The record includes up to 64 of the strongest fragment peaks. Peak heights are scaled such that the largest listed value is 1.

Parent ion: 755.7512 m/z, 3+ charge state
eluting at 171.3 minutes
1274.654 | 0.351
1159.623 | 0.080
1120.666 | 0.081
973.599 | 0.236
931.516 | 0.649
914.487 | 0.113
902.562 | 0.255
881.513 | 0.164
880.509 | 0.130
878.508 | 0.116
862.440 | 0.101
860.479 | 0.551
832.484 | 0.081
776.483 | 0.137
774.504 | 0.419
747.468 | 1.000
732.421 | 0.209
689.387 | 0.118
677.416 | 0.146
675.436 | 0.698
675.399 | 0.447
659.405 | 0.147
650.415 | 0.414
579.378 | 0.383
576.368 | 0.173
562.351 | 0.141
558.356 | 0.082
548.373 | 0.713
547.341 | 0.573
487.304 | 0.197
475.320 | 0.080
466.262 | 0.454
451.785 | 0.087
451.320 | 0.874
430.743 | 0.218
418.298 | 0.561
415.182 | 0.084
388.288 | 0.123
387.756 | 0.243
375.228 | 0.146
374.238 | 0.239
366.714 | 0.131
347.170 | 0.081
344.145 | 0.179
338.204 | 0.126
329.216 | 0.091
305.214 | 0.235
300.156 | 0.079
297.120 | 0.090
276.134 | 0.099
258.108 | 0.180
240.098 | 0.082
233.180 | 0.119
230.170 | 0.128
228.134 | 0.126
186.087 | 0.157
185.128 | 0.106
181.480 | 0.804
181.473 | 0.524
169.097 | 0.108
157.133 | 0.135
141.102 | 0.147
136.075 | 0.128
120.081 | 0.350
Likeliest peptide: (tmtpro)-LEQGQAIDDLMPAQK(tmtpro) [high]
Precursor error: -0.6 ppm
Share of listed intensity explained: 51%
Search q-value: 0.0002
Residues whose order the peaks leave open: I7-D8
Explained peaks: y1 at 451.320, y2 at 579.378, y3 at 650.415, y4 at 747.468, y4^2+ at 374.238, y5 at 878.508, b1 at 418.298, b2 at 547.341, b3 at 675.399, b4 at 732.421, b5 at 860.479, b6 at 931.516, b8 at 1159.623, b9 at 1274.654, y2-NH3 at 562.351, b6-NH3 at 914.487, a5 at 832.484, int PA-CO at 141.102, int AI-CO at 157.133, int PA at 169.097, int AI at 185.128, int QG at 186.087, int EQ-H2O at 240.098, int EQ at 258.108, int AID at 300.156, int IDD at 344.145, int AIDD at 415.182, intact tag at 305.214

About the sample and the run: The study covers Homo sapiens and Mus musculus. Digestion of the proteins employed trypsin. Fragmentation by HCD; spectra measured on Orbitrap Eclipse.